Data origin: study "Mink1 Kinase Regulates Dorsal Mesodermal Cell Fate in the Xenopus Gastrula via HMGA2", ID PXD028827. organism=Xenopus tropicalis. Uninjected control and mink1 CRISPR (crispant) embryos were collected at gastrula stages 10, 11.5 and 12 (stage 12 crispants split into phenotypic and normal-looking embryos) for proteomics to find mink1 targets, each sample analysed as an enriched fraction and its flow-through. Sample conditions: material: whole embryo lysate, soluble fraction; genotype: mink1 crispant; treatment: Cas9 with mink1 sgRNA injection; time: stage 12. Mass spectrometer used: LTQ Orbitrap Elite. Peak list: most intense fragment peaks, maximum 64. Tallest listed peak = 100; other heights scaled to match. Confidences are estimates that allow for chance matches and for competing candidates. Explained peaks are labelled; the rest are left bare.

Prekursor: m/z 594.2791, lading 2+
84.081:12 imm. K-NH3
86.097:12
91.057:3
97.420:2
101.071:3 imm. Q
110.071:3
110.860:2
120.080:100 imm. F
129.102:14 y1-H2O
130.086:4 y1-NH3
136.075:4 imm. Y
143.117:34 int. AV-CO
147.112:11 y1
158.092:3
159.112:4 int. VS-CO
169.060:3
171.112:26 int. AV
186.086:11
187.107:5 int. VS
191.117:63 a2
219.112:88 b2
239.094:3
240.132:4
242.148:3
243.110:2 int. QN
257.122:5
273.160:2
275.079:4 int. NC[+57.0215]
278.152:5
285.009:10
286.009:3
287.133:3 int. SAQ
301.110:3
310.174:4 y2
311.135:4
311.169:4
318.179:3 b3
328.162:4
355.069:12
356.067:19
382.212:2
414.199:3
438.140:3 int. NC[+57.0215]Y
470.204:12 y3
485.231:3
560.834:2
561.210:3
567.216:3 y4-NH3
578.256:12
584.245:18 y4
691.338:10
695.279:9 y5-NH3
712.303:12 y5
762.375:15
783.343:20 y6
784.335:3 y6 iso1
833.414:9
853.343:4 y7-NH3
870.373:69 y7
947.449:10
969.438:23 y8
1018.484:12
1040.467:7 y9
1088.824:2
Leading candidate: FAVSAQNC[+57.0215]YK 0.99
Modified residues: carbamidomethylation on C8; Elemental formula: C52H78N14O16S; Theoretical neutral mass: 1186.5441 Da; Bonds covered: 9 of 9; Protein's organism: Xenopus tropicalis